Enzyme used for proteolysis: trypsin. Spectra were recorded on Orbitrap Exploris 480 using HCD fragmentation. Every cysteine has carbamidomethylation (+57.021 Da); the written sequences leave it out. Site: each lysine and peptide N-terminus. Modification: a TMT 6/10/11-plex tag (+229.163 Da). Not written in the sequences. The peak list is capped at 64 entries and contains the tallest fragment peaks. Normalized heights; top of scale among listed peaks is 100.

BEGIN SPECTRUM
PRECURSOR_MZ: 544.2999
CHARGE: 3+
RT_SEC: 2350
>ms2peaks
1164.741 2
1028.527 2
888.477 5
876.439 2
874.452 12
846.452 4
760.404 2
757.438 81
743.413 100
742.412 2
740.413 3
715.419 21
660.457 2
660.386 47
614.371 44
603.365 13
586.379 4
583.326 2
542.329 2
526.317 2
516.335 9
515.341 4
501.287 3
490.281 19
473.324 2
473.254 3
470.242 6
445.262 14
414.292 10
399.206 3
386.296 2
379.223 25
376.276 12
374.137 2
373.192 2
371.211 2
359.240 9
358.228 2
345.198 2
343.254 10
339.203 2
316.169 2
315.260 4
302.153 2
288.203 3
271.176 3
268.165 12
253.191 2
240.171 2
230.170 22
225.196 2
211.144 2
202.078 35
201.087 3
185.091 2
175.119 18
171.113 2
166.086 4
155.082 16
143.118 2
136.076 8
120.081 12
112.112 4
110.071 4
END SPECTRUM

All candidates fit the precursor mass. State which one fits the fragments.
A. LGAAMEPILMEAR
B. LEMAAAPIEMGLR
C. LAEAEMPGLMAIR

Best fit: C
Matched b and y ions per candidate: 2 for A, 3 for B and 15 for C.

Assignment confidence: 99%
Assignments: y1 175.119 | y2 288.203 | y3 359.240 | y4 490.281 | y5 603.365 | y6 660.386 | y7 757.438 | y7²⁺ 379.223 | y8 888.477 | b1 343.254 | b2 414.292 | b4 614.371 | b5 743.413 | b6 874.452 | b8 1028.527 | y2-NH3 271.176 | y4-NH3 473.254 | y7-NH3 740.413 | a1 315.260 | a2 386.296 | a3 515.341 | a4 586.379 | a5 715.419 | internal GL-CO 143.118 | internal PG 155.082 | internal GL 171.113 | internal AE 201.087 | internal PGL 268.165 | internal GLM 302.153 | internal LMA 316.169 | internal GLMA 373.192 | internal MPGL 399.206 | internal PGLMA 470.242 | internal PGLMAI 583.326 | whole tag 230.170